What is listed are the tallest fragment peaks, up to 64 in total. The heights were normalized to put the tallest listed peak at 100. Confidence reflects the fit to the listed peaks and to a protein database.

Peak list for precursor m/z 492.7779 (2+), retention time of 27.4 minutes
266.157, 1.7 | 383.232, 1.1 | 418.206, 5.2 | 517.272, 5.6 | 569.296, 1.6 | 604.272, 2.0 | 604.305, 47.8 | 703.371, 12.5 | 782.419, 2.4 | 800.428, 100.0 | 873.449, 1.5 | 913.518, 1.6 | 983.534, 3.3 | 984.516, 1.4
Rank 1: ALPVSVADGR
Posterior probability: 0.99
Other possibilities: nothing close
PTMs: none | Molecular formula: C42H73N13O14 | Explained intensity: 95% | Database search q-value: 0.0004 | Species: Bos taurus | Stretches of unproven order: A7-R10
What each peak is:
418.206 → y4
517.272 → y5
604.305 → y6
703.371 → y7
800.428 → y8
913.518 → y9
782.419 → y8-H2O
383.232 → int. PVSV
569.296 → int. PVSVAD

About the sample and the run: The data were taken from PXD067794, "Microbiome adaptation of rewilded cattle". Species: Bos taurus. Sample conditions: material: feces; setting: rewilded free-ranging herd, forest and coastal foraging; extract: microbial cell protein, in-gel tryptic digest. Digestion was done with trypsin. Data acquired on timsTOF Pro.